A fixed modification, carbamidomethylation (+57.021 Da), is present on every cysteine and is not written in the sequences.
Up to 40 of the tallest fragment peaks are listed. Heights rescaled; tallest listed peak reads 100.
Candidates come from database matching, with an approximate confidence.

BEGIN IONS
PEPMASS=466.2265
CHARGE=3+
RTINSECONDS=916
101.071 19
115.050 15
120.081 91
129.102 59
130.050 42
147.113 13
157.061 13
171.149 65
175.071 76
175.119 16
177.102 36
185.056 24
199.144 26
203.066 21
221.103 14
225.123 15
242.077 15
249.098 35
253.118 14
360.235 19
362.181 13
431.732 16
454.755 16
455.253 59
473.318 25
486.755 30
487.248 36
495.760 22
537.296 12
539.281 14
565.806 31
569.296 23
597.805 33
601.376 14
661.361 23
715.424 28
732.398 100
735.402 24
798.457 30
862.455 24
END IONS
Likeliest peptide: DSGFQM[+15.9949]NQLRGK (99%)
Mods: oxidation on M6
Molecular formula: C57H93N19O20S
Calculated monoisotopic mass: 1395.6565 Da
Precursor error: +0.8 ppm
From protein: Serotransferrin (TF, P02787)
Residues whose order the peaks leave open: D1-S2, R10-G11
Marked peaks: 147.113 -> y1, 360.235 -> y3, 473.318 -> y4, 601.376 -> y5, 715.424 -> y6, 862.455 -> y7, 431.732 -> y7²⁺, 495.760 -> y8²⁺, 569.296 -> y9²⁺, 597.805 -> y10²⁺, 203.066 -> b2, 129.102 -> y1-H2O, 798.457 -> y7-CH4SO, 487.248 -> y8-NH3²⁺, 537.296 -> y9-CH4SO²⁺, 565.806 -> y10-CH4SO²⁺, 185.056 -> b2-H2O, 242.077 -> b3-H2O, 175.071 -> a2, 101.071 -> immonium Q, 120.081 -> immonium F

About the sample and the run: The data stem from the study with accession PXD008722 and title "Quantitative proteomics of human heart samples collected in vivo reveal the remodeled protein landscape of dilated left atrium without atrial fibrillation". Species sampled: Homo sapiens. Experimental condition: material: right atrium biopsy; clinical group: mitral valve regurgitation; fraction: 10. The proteins were cleaved with trypsin. Precursors were fragmented using HCD; instrument: Q Exactive.